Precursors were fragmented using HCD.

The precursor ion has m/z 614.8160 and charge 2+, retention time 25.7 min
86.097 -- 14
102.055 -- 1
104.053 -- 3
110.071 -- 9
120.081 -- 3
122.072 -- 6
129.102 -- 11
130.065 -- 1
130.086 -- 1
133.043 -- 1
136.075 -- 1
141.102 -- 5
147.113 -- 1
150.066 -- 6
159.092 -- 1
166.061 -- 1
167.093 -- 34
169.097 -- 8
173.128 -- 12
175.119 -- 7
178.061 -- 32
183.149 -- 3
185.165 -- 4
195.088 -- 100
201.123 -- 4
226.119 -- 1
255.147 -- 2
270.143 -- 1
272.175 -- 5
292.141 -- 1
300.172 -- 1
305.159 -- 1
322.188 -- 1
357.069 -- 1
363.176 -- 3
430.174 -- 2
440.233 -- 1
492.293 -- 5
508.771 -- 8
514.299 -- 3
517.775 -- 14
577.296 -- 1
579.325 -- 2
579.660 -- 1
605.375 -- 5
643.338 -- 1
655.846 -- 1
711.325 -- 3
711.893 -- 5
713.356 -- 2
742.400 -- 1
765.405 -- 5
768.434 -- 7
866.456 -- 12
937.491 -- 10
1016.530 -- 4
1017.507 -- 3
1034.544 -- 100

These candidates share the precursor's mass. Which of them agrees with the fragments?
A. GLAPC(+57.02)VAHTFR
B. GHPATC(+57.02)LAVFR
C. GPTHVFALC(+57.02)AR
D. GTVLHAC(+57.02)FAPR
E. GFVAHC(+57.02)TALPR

Option B: GHPATC(+57.02)LAVFR. The b and y ion matches total 2 for A, 12 for B, 1 for C, 3 for D and 2 for E.

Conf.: 99%
Ion assignments:
175.119  y1
322.188  y2
492.293  y4
605.375  y5
765.405  y6
866.456  y7
937.491  y8
1034.544  y9
517.775  y9 2+
195.088  b2
292.141  b3
363.176  b4
305.159  y2-NH3
1016.530  y9-H2O
508.771  y9-H2O 2+
577.296  y10-H2O 2+
167.093  a2
141.102  internal PA-CO
169.097  internal PA
270.143  internal PAT
430.174  internal PATC(+57.02)
86.097  imm. L/I
110.071  imm. H
120.081  imm. F
133.043  imm. C(cam)